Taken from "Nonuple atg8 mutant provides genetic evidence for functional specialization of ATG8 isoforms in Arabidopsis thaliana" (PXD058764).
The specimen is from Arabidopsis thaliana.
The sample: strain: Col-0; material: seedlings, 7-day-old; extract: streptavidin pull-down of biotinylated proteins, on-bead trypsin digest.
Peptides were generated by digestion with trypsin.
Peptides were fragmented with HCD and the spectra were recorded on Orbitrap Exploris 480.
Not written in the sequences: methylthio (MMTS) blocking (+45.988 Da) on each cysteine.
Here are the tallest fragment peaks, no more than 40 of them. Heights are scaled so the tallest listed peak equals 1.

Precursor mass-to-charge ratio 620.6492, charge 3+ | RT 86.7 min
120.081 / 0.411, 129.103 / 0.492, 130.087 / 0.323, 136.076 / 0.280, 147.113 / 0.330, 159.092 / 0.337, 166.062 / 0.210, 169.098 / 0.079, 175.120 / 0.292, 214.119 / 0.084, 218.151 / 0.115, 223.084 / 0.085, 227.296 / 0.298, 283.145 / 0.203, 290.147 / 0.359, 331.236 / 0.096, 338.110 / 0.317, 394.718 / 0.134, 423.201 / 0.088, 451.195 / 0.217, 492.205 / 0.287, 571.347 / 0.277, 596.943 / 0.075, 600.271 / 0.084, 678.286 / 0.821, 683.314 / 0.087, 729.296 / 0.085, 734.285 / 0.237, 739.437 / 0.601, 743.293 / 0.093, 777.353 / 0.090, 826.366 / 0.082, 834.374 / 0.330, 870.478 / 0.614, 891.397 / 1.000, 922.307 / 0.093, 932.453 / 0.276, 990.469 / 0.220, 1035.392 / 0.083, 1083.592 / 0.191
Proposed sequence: KLESLPAMVGGVWSDDR, 99%
Modified residues: none
Monoisotopic mass: 1858.9247 Da
Mass error: +0.6 ppm
Order not shown by the fragments: K1-L5, P6-A7, S14-D15
Assigned peaks:
y1 +R: 175.12
y2 +D: 290.15
y4 +SD: 492.21
y5 +W: 678.29
y6 +V: 777.35
y7 +G: 834.37
y8 +G: 891.40
y9 +V: 990.47
b5: 571.35
b7 +PA: 739.44
b8 +M: 870.48
b11 +VGG: 1083.59
int. PA: 169.10
int. VGG: 214.12
Imm-W: 159.09